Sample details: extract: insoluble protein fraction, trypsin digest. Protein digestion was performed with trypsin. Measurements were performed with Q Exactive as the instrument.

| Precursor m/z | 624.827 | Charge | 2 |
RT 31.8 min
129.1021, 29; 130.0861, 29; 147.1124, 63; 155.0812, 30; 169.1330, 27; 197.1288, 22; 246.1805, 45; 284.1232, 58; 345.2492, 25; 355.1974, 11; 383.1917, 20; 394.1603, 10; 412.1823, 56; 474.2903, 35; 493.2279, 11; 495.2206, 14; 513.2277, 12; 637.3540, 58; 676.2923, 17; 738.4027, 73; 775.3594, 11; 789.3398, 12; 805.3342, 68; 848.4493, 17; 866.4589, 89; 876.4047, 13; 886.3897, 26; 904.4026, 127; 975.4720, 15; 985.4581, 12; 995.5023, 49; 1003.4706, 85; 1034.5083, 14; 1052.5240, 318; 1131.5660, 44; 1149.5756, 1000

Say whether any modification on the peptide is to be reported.
None.

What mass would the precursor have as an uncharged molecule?
In daltons, 1247.639, from (m/z − 1.00728) × 2.

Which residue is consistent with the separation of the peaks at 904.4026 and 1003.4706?
The step is 99.0680; valine (V) has residue mass 99.0684 and matches it.

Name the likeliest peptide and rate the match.
VPGEQTYEVVK (prob. 0.99)

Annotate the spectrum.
{"129.10": "y1-H2O", "130.09": "y1-NH3", "147.11": "y1", "155.08": "int. PG", "169.13": "a2", "197.13": "b2", "246.18": "y2", "284.12": "int. PGE", "345.25": "y3", "355.20": "a4", "383.19": "b4", "394.16": "int. TYE", "412.18": "int. PGEQ", "474.29": "y4", "493.23": "int. TYEV", "513.23": "int. PGEQT", "637.35": "y5", "676.29": "int. PGEQTY", "738.40": "y6", "775.36": "b7", "848.45": "y7-H2O", "866.46": "y7", "876.40": "a8", "886.39": "b8-H2O", "904.40": "b8", "975.47": "a9", "985.46": "b9-H2O", "995.50": "y8", "1003.47": "b9", "1034.51": "y9-H2O", "1052.52": "y9", "1131.57": "y10-H2O", "1149.58": "y10"}